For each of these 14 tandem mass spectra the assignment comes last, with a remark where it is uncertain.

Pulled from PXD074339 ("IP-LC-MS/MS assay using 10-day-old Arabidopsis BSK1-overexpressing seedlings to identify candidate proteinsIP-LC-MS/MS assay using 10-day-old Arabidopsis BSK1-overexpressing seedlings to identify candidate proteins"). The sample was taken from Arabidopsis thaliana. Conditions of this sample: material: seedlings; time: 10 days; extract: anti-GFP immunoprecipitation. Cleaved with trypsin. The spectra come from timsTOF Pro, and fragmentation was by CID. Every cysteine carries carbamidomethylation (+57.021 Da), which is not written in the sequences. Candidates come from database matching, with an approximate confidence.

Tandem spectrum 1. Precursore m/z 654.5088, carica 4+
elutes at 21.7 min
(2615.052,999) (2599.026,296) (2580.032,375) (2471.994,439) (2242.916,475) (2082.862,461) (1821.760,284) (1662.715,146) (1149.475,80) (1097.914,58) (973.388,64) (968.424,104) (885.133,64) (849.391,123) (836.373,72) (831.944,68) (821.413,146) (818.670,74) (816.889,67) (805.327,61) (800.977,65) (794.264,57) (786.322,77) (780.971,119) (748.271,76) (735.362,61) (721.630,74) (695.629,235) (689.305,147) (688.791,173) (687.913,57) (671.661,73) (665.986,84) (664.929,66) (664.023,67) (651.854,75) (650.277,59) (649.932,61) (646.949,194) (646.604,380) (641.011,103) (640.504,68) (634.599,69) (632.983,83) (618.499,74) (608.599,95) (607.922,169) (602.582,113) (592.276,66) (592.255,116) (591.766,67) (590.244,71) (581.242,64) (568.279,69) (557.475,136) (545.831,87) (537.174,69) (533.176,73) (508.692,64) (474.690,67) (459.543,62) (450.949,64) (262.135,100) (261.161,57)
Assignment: GSGGNCFNCGEVGHMAKDCDGGSGGK
Chance of being right: 60%
Peak labels: [(261.161, "y3"), (533.176, "b6"), (591.766, "y12(2+)"), (607.922, "y18(3+)"), (618.499, "y24(4+)"), (688.791, "y14(2+)"), (786.322, "y22(3+)"), (805.327, "y23(3+)"), (1821.760, "y18"), (2082.862, "y20"), (2242.916, "y21"), (2615.052, "prec")]

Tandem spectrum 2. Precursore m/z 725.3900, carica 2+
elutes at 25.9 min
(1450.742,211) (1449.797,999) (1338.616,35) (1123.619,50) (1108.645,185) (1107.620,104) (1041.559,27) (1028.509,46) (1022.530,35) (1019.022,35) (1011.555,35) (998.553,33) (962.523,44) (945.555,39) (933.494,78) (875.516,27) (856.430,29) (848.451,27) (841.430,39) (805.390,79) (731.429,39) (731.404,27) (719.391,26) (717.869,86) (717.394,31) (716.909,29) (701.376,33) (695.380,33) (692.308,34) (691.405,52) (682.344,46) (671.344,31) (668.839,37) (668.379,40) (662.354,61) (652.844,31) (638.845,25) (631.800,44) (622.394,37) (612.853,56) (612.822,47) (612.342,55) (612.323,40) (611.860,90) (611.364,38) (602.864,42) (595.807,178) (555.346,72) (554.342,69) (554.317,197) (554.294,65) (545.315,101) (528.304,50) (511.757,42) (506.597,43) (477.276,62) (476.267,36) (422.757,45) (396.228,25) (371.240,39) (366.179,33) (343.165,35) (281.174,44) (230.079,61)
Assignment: NDIPHDLKQEIK
Chance of being right: 99%
Elemental formula: C63H104N18O21
Error: +2.1 ppm
Cleavages seen: 7 of 11
Peak labels: [(230.079, "b2"), (343.165, "b3"), (545.315, "y9-H2O(2+)"), (554.317, "y9(2+)"), (595.807, "b10(2+)"), (668.379, "y11(2+)"), (692.308, "b6"), (805.390, "b7"), (933.494, "b8"), (1107.620, "y9")]

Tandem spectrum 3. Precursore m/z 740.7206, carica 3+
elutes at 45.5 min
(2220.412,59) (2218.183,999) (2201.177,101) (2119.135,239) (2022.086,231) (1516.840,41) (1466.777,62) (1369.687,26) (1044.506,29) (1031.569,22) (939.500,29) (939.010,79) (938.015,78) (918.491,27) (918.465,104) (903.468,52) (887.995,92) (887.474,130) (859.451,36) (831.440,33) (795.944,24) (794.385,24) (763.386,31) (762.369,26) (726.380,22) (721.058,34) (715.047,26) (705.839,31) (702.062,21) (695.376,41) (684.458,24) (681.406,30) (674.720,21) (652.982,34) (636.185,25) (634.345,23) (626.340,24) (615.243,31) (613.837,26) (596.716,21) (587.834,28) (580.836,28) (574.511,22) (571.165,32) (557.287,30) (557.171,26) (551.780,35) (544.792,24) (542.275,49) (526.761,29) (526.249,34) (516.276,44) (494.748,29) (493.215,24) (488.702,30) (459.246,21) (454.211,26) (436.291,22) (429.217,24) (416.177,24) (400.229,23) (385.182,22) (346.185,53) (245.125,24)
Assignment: TPFTSGLDLEKIGVETDKGGR
Chance of being right: 90%
Elemental formula: C96H158N26O34
Error: -1.5 ppm
Cleavages seen: 6 of 20
Peak labels: [(400.229, "y4-NH3"), (429.217, "b4-H2O"), (516.276, "y10(2+)"), (762.369, "y7"), (887.474, "y17(2+)"), (918.465, "y9"), (2022.086, "y19"), (2119.135, "y20")]

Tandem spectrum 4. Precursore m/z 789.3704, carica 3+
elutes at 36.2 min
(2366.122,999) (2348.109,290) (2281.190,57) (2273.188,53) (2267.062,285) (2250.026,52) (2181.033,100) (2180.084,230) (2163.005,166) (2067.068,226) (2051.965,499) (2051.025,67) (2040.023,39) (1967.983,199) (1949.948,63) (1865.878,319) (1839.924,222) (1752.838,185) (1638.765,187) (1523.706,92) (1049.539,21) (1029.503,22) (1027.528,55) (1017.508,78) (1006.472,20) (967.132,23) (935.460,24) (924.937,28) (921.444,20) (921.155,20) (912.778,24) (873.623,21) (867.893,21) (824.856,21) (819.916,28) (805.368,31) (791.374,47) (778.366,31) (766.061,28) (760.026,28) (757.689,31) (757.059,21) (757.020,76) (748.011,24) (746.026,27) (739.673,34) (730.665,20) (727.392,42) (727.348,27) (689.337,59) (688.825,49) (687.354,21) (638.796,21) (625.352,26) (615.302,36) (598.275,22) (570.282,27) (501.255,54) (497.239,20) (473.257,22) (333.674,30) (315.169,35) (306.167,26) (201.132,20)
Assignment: VSQWNLDFTQHSEQGDRYR
Chance of being right: 90%
Elemental formula: C102H148N32O34
Error: +2.4 ppm
Cleavages seen: 9 of 18
Peak labels: [(315.169, "b3"), (333.674, "y5(2+)"), (473.257, "a4"), (497.239, "y8-NH3(2+)"), (501.255, "b4"), (598.275, "b5-NH3"), (615.302, "b5"), (688.825, "y11(2+)"), (727.348, "y17(3+)"), (778.366, "b13-NH3(2+)"), (867.893, "y14-NH3(2+)"), (924.937, "y15-NH3(2+)"), (1006.472, "b17-NH3(2+)"), (1523.706, "y12"), (1638.765, "y13"), (1865.878, "y15"), (2051.965, "y16"), (2163.005, "y17-NH3"), (2250.026, "y18-NH3"), (2267.062, "y18"), (2366.122, "prec")]

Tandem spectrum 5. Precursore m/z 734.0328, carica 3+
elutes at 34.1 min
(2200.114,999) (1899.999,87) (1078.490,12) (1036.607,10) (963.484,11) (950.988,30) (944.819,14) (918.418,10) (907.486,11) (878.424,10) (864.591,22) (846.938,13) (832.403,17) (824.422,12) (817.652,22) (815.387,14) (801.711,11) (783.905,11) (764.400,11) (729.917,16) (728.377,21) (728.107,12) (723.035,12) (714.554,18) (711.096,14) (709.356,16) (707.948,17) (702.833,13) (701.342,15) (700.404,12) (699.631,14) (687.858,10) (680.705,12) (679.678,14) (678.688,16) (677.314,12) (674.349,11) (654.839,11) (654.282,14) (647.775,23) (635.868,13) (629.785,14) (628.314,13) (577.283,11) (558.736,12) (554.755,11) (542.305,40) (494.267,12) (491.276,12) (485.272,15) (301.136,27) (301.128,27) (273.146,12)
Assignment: YHSTKSGDELTSLKDYVTR
Chance of being right: 60%
Peak labels: [(301.128, "b2"), (491.276, "y8(2+)"), (679.678, "y18(3+)"), (701.342, "b13-H2O(2+)"), (764.400, "y6-NH3"), (1899.999, "y17")]

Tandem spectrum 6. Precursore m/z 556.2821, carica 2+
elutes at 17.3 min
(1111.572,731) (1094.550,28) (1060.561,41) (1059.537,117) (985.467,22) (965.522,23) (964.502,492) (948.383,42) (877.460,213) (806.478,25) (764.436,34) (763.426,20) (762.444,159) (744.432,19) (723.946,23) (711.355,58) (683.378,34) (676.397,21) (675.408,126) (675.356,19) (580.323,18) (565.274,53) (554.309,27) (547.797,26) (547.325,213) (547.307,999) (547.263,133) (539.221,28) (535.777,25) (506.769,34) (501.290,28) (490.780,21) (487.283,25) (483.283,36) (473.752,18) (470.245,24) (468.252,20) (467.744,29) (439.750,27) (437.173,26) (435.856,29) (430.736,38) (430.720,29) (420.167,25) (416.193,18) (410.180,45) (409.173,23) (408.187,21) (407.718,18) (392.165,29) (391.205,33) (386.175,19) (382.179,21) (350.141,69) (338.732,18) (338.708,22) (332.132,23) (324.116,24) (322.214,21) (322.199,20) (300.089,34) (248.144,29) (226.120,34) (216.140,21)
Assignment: FSDSKPQFR
Chance of being right: 99%
Elemental formula: C50H74N14O15
Error: +3.5 ppm
Cleavages seen: 5 of 8
Peak labels: [(332.132, "b3-H2O"), (350.141, "b3"), (430.720, "y7-NH3(2+)"), (437.173, "b4"), (473.752, "y8-H2O(2+)"), (501.290, "internal KPQF"), (547.263, "b5-H2O"), (547.307, "y4"), (565.274, "b5"), (675.408, "y5"), (744.432, "y6-H2O"), (762.444, "y6"), (877.460, "y7"), (964.502, "y8"), (1111.572, "prec")]

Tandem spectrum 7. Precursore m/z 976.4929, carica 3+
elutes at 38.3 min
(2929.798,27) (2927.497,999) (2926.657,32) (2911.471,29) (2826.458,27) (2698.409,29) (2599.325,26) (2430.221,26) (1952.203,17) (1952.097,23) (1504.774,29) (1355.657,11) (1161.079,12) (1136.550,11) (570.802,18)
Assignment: TQVVAGTMHHLTVEVADGETNKVYEAK
Chance of being right: 60%
Peak labels: [(1355.657, "b25(2+)"), (1504.774, "b14"), (2599.325, "y24"), (2826.458, "y26")]

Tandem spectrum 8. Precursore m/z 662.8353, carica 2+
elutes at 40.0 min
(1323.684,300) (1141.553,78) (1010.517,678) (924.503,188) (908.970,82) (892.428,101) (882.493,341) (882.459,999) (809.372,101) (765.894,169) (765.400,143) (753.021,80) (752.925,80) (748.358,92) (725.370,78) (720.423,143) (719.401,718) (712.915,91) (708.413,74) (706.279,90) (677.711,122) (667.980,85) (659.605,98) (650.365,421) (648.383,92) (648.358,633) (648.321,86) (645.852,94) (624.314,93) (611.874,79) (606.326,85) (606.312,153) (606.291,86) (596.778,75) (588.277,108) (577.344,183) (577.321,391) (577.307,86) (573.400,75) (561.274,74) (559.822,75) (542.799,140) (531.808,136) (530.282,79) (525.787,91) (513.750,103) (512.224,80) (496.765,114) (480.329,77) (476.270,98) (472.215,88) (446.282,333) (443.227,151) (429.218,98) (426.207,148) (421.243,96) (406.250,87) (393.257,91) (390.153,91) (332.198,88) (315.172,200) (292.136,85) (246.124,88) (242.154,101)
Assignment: SNLQYAAMSALR
Chance of being right: 90%
Elemental formula: C56H93N17O18S
Error: -3.4 ppm
Cleavages seen: 6 of 11
Peak labels: [(315.172, "b3"), (426.207, "b4-NH3"), (443.227, "b4"), (446.282, "y4"), (496.765, "y9-H2O(2+)"), (577.307, "y5"), (588.277, "b5-H2O"), (606.291, "b5"), (648.358, "y6"), (719.401, "y7"), (748.358, "b7"), (882.459, "y8"), (1010.517, "y9")]

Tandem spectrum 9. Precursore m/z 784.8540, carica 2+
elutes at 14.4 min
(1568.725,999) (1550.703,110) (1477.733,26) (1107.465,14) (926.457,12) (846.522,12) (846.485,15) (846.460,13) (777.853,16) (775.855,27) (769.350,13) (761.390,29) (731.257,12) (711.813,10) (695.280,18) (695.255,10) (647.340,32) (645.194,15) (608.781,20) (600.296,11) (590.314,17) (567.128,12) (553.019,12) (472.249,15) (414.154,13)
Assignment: RAFSQGNLCNNCK
Chance of being right: 90%
Elemental formula: C62H101N23O21S2
Error: -3.1 ppm
Cleavages seen: 4 of 12
Peak labels: [(590.314, "b5"), (695.255, "y5"), (711.813, "b12(2+)"), (775.855, "prec-H2O(2+)"), (1107.465, "y9")]

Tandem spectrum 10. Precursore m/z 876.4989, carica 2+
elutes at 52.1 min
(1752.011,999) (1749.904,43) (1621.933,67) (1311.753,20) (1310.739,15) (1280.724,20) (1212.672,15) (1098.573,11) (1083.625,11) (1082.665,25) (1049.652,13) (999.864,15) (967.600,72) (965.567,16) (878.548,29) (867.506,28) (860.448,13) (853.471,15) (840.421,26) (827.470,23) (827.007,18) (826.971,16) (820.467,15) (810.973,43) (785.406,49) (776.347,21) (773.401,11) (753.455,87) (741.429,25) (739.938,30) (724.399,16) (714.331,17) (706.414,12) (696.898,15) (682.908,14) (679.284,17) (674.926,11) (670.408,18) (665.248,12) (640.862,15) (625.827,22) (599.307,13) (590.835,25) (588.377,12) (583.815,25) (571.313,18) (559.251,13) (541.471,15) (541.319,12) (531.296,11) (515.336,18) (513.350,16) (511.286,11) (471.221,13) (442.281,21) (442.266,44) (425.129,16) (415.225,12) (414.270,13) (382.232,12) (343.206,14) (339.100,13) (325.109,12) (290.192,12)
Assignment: VKDVVEDPQRLLLDI
Chance of being right: 90%
Elemental formula: C78H134N20O25
Error: +0.2 ppm
Cleavages seen: 5 of 14
Peak labels: [(414.270, "a4"), (442.266, "b4"), (583.815, "b10(2+)"), (696.898, "b12(2+)"), (785.406, "b7"), (826.971, "y14(2+)"), (827.470, "y14(2+) M+1"), (867.506, "prec-H2O(2+)"), (967.600, "y8"), (1310.739, "y11"), (1311.753, "y11 M+1")]

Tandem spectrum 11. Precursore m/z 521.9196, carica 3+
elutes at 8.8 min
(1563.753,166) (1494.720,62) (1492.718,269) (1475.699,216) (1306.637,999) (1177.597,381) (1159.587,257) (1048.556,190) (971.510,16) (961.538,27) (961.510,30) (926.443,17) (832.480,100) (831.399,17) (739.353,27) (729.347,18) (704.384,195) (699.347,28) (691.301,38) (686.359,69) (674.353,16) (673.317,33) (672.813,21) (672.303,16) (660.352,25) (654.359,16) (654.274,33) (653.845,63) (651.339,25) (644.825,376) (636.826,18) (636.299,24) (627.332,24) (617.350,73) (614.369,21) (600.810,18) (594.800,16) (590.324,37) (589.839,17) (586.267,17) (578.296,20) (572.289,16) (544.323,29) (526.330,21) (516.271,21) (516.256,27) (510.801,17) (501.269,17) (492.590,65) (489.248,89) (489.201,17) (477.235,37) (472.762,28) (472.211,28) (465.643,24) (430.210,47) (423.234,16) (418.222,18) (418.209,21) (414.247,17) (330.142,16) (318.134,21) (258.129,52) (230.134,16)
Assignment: AWEESEKSKAENR
Chance of being right: 99%
Elemental formula: C65H102N20O25
Error: +2.9 ppm
Cleavages seen: 10 of 12
Protein: Remorin (DBP, O80837)
Location: 87-99
Peak labels: [(230.134, "a2"), (258.129, "b2"), (418.209, "y3"), (489.248, "y4"), (516.256, "prec-NH3(3+)"), (516.271, "y9-NH3(2+)"), (617.350, "y5"), (644.825, "y11-H2O(2+)"), (686.359, "y6-H2O"), (704.384, "y6"), (832.480, "y7"), (961.510, "y8"), (1048.556, "y9"), (1159.587, "y10-H2O"), (1177.597, "y10"), (1306.637, "y11"), (1475.699, "y12-NH3"), (1492.718, "y12"), (1563.753, "prec")]

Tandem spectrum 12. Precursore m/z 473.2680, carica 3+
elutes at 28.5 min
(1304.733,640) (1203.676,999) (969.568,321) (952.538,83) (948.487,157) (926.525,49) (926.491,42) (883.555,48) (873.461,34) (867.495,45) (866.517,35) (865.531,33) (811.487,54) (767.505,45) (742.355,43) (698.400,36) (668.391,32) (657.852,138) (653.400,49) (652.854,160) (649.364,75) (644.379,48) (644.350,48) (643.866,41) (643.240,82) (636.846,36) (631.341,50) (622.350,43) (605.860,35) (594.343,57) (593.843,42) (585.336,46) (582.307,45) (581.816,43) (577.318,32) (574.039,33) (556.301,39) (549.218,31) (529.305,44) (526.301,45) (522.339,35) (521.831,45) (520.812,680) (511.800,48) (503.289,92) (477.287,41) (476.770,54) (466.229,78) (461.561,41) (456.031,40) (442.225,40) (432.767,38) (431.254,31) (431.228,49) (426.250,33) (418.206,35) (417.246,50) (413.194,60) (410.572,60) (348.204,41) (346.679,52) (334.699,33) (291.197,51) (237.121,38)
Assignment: LTYASTLSHLRR
Chance of being right: 98%
Elemental formula: C62H104N20O18
Error: -1.1 ppm
Cleavages seen: 6 of 11
Peak labels: [(334.699, "y5(2+)"), (431.228, "b4-H2O"), (432.767, "y7-H2O(2+)"), (476.770, "y8-NH3(2+)"), (511.800, "y9-H2O(2+)"), (520.812, "y9(2+)"), (622.350, "b11(2+)"), (643.866, "y11-H2O(2+)"), (644.350, "y11-NH3(2+)"), (652.854, "y11(2+)"), (668.391, "y5"), (952.538, "y8-NH3"), (969.568, "y8"), (1203.676, "y10"), (1304.733, "y11")]

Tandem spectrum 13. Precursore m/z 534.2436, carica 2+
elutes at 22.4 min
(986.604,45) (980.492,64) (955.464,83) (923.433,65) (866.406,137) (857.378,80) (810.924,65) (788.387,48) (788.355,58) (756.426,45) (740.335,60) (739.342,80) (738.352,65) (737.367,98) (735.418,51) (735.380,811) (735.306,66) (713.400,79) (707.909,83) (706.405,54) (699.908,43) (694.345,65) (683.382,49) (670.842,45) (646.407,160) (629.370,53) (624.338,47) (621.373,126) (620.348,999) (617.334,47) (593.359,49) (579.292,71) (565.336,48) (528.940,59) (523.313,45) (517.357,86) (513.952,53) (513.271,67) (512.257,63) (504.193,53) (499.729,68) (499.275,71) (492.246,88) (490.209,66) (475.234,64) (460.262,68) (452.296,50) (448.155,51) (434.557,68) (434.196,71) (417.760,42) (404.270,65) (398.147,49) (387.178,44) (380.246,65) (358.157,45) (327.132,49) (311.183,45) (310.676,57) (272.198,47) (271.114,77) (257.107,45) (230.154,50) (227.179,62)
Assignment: SGGMDPGGYVK
Chance of being right: 90%
Elemental formula: C45H70N12O16S
Error: -2.5 ppm
Cleavages seen: 4 of 10
Peak labels: [(310.676, "y6(2+)"), (327.132, "internal DPGG"), (448.155, "b5"), (620.348, "y6"), (735.380, "y7"), (866.406, "y8"), (923.433, "y9")]

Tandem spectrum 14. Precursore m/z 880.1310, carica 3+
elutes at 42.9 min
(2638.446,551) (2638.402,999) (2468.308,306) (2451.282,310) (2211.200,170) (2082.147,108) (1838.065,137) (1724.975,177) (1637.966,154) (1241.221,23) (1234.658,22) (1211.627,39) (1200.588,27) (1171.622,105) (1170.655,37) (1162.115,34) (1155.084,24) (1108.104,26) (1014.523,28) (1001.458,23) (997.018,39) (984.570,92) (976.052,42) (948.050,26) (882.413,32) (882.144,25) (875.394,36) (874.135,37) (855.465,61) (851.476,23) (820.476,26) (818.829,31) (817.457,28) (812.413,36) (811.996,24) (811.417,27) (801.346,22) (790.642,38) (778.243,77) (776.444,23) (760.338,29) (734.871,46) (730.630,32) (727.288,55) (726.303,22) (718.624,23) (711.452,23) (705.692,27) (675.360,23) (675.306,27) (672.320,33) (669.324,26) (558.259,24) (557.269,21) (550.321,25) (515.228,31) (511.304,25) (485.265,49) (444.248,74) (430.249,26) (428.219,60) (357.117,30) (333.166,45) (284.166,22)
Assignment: AVQEEDELSPEKLAIVNVGRQDAK
Chance of being right: 90%
Elemental formula: C112H188N32O41
Error: +3.9 ppm
Cleavages seen: 9 of 23
Peak labels: [(428.219, "b4"), (444.248, "y8(2+)"), (485.265, "y9-NH3(2+)"), (550.321, "y10(2+)"), (557.269, "b5"), (669.324, "b12-H2O(2+)"), (734.871, "b13(2+)"), (801.346, "b7"), (874.135, "prec-H2O(3+)"), (1001.458, "b9"), (1162.115, "y21-NH3(2+)"), (1170.655, "y11"), (1234.658, "y22(2+)"), (1637.966, "y15"), (1724.975, "y16"), (1838.065, "y17"), (2082.147, "y19"), (2211.200, "y20"), (2451.282, "y22-NH3"), (2468.308, "y22"), (2638.402, "prec")]